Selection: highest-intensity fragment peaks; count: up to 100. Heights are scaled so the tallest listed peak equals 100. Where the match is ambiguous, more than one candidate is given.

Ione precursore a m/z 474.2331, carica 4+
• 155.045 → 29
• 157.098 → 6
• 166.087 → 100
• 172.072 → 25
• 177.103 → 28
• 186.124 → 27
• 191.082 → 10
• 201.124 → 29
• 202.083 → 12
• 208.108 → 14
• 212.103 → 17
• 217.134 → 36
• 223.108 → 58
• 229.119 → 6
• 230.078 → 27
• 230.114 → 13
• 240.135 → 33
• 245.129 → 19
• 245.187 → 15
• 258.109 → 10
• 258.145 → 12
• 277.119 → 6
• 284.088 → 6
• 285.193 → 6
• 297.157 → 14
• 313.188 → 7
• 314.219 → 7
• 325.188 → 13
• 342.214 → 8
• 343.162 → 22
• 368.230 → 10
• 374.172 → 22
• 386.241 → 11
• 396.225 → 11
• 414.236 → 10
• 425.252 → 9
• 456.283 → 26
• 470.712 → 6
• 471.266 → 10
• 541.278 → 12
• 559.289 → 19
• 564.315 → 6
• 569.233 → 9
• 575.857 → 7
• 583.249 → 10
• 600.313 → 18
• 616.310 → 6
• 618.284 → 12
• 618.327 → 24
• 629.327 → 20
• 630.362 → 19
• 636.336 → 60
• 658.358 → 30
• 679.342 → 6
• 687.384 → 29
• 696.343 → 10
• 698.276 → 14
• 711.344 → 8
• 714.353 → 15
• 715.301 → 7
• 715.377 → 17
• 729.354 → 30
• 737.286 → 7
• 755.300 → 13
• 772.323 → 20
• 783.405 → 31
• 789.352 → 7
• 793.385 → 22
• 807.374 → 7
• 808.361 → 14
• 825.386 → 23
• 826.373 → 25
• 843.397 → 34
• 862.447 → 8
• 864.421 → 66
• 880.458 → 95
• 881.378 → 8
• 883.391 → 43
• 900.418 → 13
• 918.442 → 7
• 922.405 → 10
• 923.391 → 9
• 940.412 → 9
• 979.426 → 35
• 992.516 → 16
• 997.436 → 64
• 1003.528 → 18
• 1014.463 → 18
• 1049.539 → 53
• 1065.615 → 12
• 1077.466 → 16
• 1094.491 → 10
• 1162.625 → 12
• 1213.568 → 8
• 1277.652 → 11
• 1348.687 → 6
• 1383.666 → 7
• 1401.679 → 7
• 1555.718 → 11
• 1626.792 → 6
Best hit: GNEEREGKNPFEKGVGF
P(correct): 0.99
PTMs: none
Formula: C82H124N24O28
Calculated mass: 1892.9017 Da
Error: +0.8 ppm
Matched intensity: 40%
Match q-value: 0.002
Protein match: 32 kDa beta-galactoside-binding lectin (lec-1, P36573)
Neutral mass: 1892.903 Da
Peak identities:
166.087	y(1)
223.108	y(2)
636.336	y(6)
783.405	y(7)
880.458	y(8)
172.072	b(2)
715.301	b(6)
772.323	b(7)
900.418	b(8)
1014.463	b(9)
618.327	y(6)-18
862.447	y(8)-18
155.045	b(2)-17
284.088	b(3)-17
569.233	b(5)-17
698.276	b(6)-17
755.300	b(7)-17
883.391	b(8)-17
997.436	b(9)-17
1094.491	b(10)-17
1555.718	b(14)-17
285.193	int. KGV
342.214	int. KGVG
374.172	int. PFE
414.236	int. EKGV
471.266	int. REGK
559.289	int. PFEKG
658.358	int. PFEKGV

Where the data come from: Species sampled: Caenorhabditis elegans. Sample conditions: strain: syp-4::ha(ie29); gfp::cosa-1(meIs8); genotype: HA-tagged SYP-4, GFP-tagged COSA-1; material: meiotic nuclei from germline; time: young adult (48 hours after L1); medium: peptone-enriched nematode growth medium with E. coli OP50; treatment: bait: anti-HA antibody (SYP-4::HA); extract: anti-HA immunoprecipitation, in-gel digestion. The sample was digested using chymotrypsin.